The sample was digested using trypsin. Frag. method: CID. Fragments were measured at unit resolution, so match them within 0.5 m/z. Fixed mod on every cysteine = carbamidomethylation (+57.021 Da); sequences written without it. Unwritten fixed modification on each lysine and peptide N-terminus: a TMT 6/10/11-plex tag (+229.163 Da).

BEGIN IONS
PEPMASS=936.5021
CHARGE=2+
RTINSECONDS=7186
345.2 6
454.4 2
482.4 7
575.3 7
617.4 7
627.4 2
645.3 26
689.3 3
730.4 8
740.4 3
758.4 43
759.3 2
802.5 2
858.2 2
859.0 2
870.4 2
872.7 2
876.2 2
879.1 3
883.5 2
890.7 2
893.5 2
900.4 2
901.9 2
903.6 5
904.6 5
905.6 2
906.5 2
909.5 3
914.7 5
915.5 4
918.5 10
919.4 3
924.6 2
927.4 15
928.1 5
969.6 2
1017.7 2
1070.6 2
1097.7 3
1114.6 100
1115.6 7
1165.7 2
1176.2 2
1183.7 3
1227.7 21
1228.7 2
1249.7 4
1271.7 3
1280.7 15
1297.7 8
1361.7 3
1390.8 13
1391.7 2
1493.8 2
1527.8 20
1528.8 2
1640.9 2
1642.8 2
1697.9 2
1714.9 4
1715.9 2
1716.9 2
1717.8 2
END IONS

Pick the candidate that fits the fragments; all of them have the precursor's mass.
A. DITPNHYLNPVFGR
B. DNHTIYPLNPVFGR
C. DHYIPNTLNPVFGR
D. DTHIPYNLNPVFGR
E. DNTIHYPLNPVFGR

Candidate C: DHYIPNTLNPVFGR. The matched b and y ions number 11 for A, 12 for B, 20 for C, 13 for D and 11 for E.

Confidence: firm, 99%
Identified fragments: 345.2 b1+ | 454.4 a2+ | 482.4 b2+ | 575.3 y5+ | 617.4 a3+ | 627.4 b3-H2O+ | 645.3 b3+ | 689.3 y6+ | 730.4 a4+ | 740.4 b4-H2O+ | 758.4 b4+ | 759.3 b4+ iso1 | 903.6 y8+ | 927.4 precursor-H2O++ | 969.6 b6+ | 1017.7 y9+ | 1070.6 b7+ | 1097.7 y10-NH3+ | 1114.6 y10+ | 1115.6 y10+ iso1 | 1165.7 b8-H2O+ | 1183.7 b8+ | 1227.7 y11+ | 1228.7 y11+ iso1 | 1280.7 b9-NH3+ | 1297.7 b9+ | 1390.8 y12+ | 1391.7 y12+ iso1 | 1493.8 b11+ | 1527.8 y13+ | 1528.8 y13+ iso1 | 1640.9 b12+ | 1697.9 b13+